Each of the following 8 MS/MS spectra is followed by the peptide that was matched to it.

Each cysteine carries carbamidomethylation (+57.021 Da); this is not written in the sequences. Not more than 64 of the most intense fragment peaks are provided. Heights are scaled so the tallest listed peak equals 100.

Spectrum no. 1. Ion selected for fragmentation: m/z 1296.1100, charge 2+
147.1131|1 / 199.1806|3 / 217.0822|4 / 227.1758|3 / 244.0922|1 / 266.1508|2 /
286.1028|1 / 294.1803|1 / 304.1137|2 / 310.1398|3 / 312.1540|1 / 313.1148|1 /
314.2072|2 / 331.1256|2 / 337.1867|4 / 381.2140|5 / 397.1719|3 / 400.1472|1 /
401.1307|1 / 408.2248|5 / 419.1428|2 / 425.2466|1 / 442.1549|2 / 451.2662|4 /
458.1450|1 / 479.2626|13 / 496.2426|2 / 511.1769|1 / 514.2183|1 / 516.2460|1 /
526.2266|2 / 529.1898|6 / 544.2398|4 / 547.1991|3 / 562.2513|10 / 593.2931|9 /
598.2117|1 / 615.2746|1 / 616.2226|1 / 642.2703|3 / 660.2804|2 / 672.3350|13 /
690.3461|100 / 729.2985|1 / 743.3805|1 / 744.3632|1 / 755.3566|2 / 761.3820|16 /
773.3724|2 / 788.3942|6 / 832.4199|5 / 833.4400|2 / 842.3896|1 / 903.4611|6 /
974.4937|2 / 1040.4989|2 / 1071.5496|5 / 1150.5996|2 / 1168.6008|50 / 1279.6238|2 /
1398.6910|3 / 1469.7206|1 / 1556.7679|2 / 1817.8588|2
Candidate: ILSESDGASSSSATEPPAAAAPPDSFK via the M+1 peak (prob. 99%)
Matched intensity: 84%
Bond coverage: 18 of 26
Assigned peaks:
147.1131,y(1)
199.1806,a(2)
217.0822,internal SE
227.1758,b(2)
244.0922,internal DGA
266.1508,internal PPA
286.1028,internal SES-H2O
294.1803,y(2)
304.1137,internal SES
310.1398,internal PPD
314.2072,b(3)
331.1256,internal SDGA
337.1867,internal PPAA
381.2140,y(3)
397.1719,internal PPDS
408.2248,internal PPAAA
419.1428,internal SESD
479.2626,internal PPAAAA
496.2426,y(4)
544.2398,internal PPDSF
593.2931,y(5)
672.3350,y(6)-H2O
690.3461,y(6)
743.3805,y(7)-H2O
744.3632,y(7)-NH3
755.3566,b(8)-H2O
761.3820,y(7)
773.3724,b(8)
832.4199,y(8)
842.3896,b(9)-H2O
903.4611,y(9)
974.4937,y(10)
1071.5496,y(11)
1150.5996,y(12)-H2O
1168.6008,y(12)
1279.6238,y(13)-H2O
1398.6910,y(14)
1469.7206,y(15)
1556.7679,y(16)
1817.8588,y(19)

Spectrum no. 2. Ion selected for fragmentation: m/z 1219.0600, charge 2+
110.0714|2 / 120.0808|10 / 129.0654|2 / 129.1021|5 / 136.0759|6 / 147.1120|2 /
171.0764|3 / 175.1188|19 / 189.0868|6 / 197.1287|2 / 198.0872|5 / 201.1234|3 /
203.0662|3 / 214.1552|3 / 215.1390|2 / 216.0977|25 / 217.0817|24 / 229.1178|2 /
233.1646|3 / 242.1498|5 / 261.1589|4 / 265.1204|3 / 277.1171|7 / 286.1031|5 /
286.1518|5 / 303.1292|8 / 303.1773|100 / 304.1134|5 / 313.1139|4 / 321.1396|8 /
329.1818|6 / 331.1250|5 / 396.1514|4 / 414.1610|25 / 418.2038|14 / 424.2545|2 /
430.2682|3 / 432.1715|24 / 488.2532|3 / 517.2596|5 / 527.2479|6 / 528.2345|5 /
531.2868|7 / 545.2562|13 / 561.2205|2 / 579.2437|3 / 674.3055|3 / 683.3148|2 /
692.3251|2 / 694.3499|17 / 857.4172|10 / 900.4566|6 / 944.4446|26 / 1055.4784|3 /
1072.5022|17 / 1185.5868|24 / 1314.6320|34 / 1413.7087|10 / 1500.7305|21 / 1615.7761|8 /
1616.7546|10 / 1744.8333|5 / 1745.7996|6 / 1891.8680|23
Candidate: TDSQIFEDSVELQSYYIDQR via the M+1 peak (prob. 99%)
Matched intensity: 85%
Bond coverage: 17 of 19
Assigned peaks:
120.0808,imm F
136.0759,imm Y
175.1188,y(1)
189.0868,a(2)
198.0872,internal SQ-H2O
201.1234,internal VE-CO
203.0662,internal DS
214.1552,internal QI-CO
216.0977,internal SQ
217.0817,b(2)
229.1178,internal VE
233.1646,internal IF-CO
242.1498,internal QI
261.1589,internal IF
277.1171,internal FE
286.1031,b(3)-H2O
286.1518,y(2)-NH3
303.1773,y(2)
304.1134,b(3)
313.1139,internal DSQ-H2O
329.1818,internal SQI
331.1250,internal DSQ
414.1610,b(4)-H2O
418.2038,y(3)
432.1715,b(4)
517.2596,a(5)
527.2479,b(5)-H2O
528.2345,b(5)-NH3
531.2868,y(4)
545.2562,b(5)
692.3251,b(6)
694.3499,y(5)
857.4172,y(6)
944.4446,y(7)
1055.4784,y(8)-NH3
1072.5022,y(8)
1185.5868,y(9)
1314.6320,y(10)
1413.7087,y(11)
1500.7305,y(12)
1891.8680,y(15)

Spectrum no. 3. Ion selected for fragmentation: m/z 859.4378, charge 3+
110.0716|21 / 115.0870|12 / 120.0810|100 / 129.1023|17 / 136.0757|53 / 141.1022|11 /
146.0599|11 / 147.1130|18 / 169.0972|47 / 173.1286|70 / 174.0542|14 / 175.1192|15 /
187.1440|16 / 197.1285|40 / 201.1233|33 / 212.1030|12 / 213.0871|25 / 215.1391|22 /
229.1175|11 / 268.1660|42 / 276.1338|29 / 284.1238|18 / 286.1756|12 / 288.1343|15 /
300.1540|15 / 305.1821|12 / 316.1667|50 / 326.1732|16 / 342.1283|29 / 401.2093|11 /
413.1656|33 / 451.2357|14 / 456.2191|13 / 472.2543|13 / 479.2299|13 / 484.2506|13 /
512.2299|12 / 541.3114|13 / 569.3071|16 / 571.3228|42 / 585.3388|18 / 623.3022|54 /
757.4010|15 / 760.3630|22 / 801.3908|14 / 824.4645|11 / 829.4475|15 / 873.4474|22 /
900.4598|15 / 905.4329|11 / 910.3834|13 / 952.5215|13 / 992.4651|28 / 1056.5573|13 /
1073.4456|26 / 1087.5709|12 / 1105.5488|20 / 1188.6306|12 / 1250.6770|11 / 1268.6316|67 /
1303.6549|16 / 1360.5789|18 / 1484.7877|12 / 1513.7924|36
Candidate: LTALDPAFPAFYPDGVVMEHVSAK via the M+1 peak (prob. 90%)
Matched intensity: 43%
Bond coverage: 10 of 23
Assigned peaks:
110.0716,imm H
120.0810,imm F
129.1023,y(1)-H2O
136.0757,imm Y
147.1130,y(1)
187.1440,a(2)
197.1285,b(2)-H2O
201.1233,y(2)-NH3
215.1391,b(2)
268.1660,b(3)-H2O
284.1238,internal DPA
286.1756,b(3)
300.1540,internal ALD
305.1821,y(3)
316.1667,internal PAF
326.1732,internal LDP
479.2299,internal PAFY
541.3114,y(5)
801.3908,y(7)
829.4475,b(8)
900.4598,y(8)
1056.5573,y(10)
1268.6316,y(12)

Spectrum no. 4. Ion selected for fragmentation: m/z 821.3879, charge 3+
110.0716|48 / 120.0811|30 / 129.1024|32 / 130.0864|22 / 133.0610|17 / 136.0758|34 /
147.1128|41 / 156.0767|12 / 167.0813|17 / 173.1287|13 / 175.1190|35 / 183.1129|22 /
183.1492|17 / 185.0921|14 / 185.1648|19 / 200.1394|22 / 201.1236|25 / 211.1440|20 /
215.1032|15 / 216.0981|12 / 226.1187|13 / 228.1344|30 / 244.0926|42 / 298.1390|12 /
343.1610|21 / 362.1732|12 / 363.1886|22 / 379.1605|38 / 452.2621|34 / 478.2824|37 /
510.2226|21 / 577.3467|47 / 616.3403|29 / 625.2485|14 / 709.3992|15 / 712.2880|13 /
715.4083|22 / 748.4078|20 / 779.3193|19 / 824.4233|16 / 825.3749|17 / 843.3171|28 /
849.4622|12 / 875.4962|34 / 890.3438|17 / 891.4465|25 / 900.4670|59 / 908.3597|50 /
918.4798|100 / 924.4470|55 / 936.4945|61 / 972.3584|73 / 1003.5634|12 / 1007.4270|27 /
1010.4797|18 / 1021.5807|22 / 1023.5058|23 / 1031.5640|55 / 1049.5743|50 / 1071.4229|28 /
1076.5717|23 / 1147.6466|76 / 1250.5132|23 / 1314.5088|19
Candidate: LNIHVGNTSLVDQVEW[+31.9898]DM[+15.9949]SEK (prob. 90%)
Precursor mass error: -0.5 ppm
Matched intensity: 58%
Bond coverage: 15 of 20
Assigned peaks:
110.0716,imm H
129.1024,y(1)-H2O
130.0864,y(1)-NH3
147.1128,y(1)
173.1287,internal SL-CO
183.1129,internal SL-H2O
200.1394,a(2)
201.1236,internal SL
215.1032,internal VD
216.0981,internal NT
228.1344,b(2)
244.0926,internal DQ
343.1610,internal VDQ
363.1886,y(3)
478.2824,b(4)
510.2226,y(4)
577.3467,b(5)
625.2485,y(5)
748.4078,b(7)
779.3193,y(6)-CH4SO
843.3171,y(6)
849.4622,b(8)
908.3597,y(7)-CH4SO
918.4798,b(9)-H2O
936.4945,b(9)
972.3584,y(7)
1007.4270,y(8)-CH4SO
1021.5807,a(10)
1031.5640,b(10)-H2O
1049.5743,b(10)
1071.4229,y(8)
1250.5132,y(10)-CH4SO
1314.5088,y(10)

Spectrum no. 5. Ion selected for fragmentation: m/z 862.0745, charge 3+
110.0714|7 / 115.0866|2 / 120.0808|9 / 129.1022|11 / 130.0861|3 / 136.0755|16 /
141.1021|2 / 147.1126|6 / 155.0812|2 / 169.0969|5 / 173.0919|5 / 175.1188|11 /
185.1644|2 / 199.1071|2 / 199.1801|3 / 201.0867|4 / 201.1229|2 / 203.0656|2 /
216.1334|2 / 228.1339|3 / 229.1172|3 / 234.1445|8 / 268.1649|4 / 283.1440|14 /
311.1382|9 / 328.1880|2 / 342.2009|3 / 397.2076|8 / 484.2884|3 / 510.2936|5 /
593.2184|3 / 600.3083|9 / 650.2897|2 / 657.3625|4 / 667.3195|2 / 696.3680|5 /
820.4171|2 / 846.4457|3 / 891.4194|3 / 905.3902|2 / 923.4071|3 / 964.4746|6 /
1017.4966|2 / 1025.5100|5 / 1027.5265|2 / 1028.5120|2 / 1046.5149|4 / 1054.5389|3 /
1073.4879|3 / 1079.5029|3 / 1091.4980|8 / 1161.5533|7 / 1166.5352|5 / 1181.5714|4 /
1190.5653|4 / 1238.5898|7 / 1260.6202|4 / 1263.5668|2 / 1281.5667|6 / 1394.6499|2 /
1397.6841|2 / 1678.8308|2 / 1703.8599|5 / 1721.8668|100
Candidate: YFVDM[+15.9949]KPTWHVDEAFVPNVDR via the M+3 peak (prob. 85%)
Matched intensity: 25%
Bond coverage: 7 of 20
Assigned peaks:
110.0714,imm H
120.0808,imm F
136.0755,imm Y
175.1188,y(1)
283.1440,a(2)
311.1382,b(2)
600.3083,y(5)
846.4457,y(7)
1028.5120,y(9)-H2O
1161.5533,y(10)
1166.5352,b(9)-H2O
1260.6202,y(11)
1397.6841,y(12)

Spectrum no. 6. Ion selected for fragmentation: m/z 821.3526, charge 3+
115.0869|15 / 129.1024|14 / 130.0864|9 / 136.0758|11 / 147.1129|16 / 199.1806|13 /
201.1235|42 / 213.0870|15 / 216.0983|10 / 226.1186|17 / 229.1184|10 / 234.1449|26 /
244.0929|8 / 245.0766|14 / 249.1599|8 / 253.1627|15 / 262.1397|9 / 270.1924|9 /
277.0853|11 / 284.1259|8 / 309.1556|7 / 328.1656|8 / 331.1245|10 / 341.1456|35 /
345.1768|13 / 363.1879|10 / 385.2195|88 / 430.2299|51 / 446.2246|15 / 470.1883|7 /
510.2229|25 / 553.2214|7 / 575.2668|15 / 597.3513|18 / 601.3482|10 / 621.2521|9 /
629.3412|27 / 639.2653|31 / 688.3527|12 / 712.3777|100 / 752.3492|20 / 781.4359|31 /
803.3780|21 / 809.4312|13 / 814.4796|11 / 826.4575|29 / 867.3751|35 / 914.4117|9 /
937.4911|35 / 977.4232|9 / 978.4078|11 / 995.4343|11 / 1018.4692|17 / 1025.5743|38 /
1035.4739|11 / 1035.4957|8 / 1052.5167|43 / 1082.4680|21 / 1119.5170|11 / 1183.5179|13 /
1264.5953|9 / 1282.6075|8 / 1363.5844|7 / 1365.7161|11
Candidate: DIRPFT[+79.9663]PQDETSQDIEM[+15.9949]ESK (prob. 98%)
Precursor mass error: +0.1 ppm
Matched intensity: 73%
Bond coverage: 14 of 19
Protein: Mediator of DNA damage checkpoint protein 1 (LOC118266838, A0A9R0E560)
Assigned peaks:
129.1024,y(1)-H2O
130.0864,y(1)-NH3
147.1129,y(1)
201.1235,a(2)
216.0983,internal SQ
226.1186,internal PQ
229.1184,b(2)
234.1449,y(2)
244.0929,internal QD
245.0766,internal DE
270.1924,internal IR
277.0853,internal EM[+15.9949]
331.1245,internal SQD
341.1456,internal PQD
345.1768,y(3)-H2O
363.1879,y(3)
385.2195,b(3)
446.2246,y(4)-CH4SO
470.1883,internal PQDE
510.2229,y(4)
575.2668,y(5)-CH4SO
601.3482,a(5)
621.2521,y(5)-H2O
629.3412,b(5)
639.2653,y(5)
688.3527,y(6)-CH4SO
712.3777,b(6)-H3PO4
752.3492,y(6)
803.3780,y(7)-CH4SO
809.4312,b(7)-H3PO4
867.3751,y(7)
937.4911,b(8)-H3PO4
977.4232,y(8)-H2O
978.4078,y(8)-NH3
995.4343,y(8)
1018.4692,y(9)-CH4SO
1035.4739,b(8)
1052.5167,b(9)-H3PO4
1082.4680,y(9)
1119.5170,y(10)-CH4SO
1183.5179,y(10)
1282.6075,b(11)-H3PO4
1363.5844,y(12)-CH4SO

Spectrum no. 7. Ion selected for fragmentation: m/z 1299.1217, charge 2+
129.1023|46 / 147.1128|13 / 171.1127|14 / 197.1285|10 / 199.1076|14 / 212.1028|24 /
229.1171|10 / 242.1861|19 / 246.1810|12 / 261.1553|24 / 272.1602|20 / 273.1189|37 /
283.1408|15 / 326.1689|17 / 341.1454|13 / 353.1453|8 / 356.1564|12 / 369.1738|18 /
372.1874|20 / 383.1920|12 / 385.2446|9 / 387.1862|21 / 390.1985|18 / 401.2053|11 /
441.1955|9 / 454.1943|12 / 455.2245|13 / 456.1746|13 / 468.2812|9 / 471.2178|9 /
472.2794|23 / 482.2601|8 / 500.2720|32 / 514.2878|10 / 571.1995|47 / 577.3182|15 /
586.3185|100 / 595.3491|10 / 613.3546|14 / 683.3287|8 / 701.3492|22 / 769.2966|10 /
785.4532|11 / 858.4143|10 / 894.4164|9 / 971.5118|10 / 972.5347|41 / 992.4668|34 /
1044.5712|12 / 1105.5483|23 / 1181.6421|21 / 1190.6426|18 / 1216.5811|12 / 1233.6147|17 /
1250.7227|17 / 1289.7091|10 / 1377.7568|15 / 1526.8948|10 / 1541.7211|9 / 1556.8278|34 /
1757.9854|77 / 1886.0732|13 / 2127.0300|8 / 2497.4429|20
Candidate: TGNPTPNEDDPLLQITW[+3.9949]DPVENK (prob. 90%)
Precursor mass error: -0.2 ppm
Matched intensity: 45%
Bond coverage: 11 of 22
Assigned peaks:
129.1023,y(1)-H2O
147.1128,y(1)
261.1553,y(2)
273.1189,b(3)
326.1689,internal DPL
341.1454,internal PNE
353.1453,b(4)-NH3
372.1874,y(3)-H2O
390.1985,y(3)
441.1955,internal DDPL
454.1943,b(5)-NH3
456.1746,internal PNED
471.2178,b(5)
571.1995,internal PNEDD
586.3185,y(5)
683.3287,y(6)-H2O
701.3492,y(6)
992.4668,y(8)
1105.5483,y(9)
1216.5811,y(10)-NH3
1233.6147,y(10)
1556.8278,y(13)
2127.0300,y(18)

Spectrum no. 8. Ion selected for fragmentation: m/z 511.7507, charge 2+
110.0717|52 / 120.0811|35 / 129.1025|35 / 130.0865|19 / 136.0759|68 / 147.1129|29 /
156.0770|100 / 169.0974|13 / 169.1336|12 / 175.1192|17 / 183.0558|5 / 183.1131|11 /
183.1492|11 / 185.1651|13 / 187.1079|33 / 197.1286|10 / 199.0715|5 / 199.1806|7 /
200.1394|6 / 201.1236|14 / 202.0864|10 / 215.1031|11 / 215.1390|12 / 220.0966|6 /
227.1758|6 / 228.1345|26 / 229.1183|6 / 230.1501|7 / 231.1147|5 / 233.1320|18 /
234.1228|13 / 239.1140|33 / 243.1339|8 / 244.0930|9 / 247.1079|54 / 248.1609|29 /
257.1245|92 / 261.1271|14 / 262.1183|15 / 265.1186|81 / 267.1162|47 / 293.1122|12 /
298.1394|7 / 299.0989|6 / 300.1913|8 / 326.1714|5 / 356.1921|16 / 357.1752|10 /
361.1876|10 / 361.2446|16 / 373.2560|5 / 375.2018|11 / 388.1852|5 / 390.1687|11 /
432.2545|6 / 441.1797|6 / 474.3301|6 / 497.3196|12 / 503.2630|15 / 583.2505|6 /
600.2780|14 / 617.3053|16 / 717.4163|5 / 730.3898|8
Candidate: EYLNFVTH (prob. 99%)
Precursor mass error: -0.0 ppm
Matched intensity: 54%
Bond coverage: 6 of 7
Termini: one end was not made by the enzyme
Assigned peaks:
110.0717,imm H
120.0811,imm F
136.0759,imm Y
156.0770,y(1)
183.1131,internal VT-H2O
200.1394,internal LN-CO
201.1236,internal VT
228.1345,internal LN
234.1228,internal NF-CO
239.1140,y(2)-H2O
257.1245,y(2)
262.1183,internal NF
265.1186,a(2)
293.1122,b(2)
356.1921,y(3)
361.1876,internal NFV
375.2018,internal LNF
388.1852,b(3)-H2O
503.2630,y(4)
600.2780,y(5)-NH3
617.3053,y(5)
730.3898,y(6)

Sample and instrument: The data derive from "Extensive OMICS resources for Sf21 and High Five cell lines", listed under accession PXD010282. Species in the dataset: Spodoptera frugiperda and Trichoplusia ni. The digest was prepared with trypsin. Multiply charged fragments may be listed at their singly charged m/z, since the data were charge-deconvoluted.